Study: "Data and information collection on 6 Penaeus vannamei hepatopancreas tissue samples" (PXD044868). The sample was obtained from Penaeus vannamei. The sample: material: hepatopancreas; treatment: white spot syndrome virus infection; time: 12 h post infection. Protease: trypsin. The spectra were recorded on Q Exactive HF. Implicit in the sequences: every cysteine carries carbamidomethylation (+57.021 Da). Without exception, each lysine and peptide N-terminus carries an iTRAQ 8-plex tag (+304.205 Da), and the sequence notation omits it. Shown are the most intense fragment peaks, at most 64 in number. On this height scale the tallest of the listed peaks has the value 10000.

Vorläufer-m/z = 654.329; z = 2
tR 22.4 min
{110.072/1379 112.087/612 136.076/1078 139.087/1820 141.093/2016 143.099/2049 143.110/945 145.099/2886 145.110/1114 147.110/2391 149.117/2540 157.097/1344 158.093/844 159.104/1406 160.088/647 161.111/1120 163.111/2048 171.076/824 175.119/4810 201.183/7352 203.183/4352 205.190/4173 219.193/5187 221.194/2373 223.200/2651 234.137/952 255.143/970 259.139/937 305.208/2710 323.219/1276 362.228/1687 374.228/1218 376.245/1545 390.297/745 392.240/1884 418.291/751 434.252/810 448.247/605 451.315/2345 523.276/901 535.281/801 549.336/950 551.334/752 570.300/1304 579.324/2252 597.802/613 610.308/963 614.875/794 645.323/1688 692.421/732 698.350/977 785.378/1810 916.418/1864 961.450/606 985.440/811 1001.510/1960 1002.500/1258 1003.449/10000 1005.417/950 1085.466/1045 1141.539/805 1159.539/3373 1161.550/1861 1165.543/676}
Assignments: y_1 at 175.119; y_4 at 448.247; y_5 at 535.281; y_6 at 698.350; y_7 at 785.378; y_8 at 916.418; b_1 at 392.240; b_2 at 523.276; b_3 at 610.308; b_6 at 961.450; y_1-NH3 at 158.093; y_2-NH3 at 259.139; prec-H2O²⁺ at 645.323; R-NH3 immonium at 112.087; Y immonium at 136.076; tag ion at 305.208
Peptide: SMSYSTATR (99%)
Mods: only the fixed ones | Formula: C47[13C]7H90N15[15N]O19S | Monoisotopic mass: 1306.6494 Da | Share of listed intensity explained: 20% | Bonds covered: 7 of 8 | Observed mass: 1306.643 Da | Specificity: one end was not made by the enzyme